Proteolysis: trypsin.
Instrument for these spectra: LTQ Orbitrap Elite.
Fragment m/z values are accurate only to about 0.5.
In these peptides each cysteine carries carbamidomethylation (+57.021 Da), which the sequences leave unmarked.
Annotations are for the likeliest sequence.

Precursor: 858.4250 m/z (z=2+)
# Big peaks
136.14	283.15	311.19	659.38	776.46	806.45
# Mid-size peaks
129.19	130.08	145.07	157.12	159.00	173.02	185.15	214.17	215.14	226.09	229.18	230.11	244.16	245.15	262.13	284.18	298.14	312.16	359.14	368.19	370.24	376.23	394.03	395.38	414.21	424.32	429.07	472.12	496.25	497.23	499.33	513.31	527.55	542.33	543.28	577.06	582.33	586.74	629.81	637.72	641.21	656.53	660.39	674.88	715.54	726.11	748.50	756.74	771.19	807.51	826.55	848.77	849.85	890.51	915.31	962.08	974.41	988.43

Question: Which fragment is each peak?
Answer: y2 (262.13), y3 (376.23), y5 (659.38), y6 (806.45), b2 (311.19), b3 (424.32), y1-H2O (129.19), y2-H2O (244.16), a2 (283.15), immonium Y (136.14), immonium W (159.00), y5 isotope (660.39), y6 isotope (807.51)

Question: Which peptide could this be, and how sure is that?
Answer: FYITAAGSVFPWNDK (0.99)

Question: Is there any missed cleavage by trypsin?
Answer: Zero.

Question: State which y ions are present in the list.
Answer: y2, y3, y5 and y6.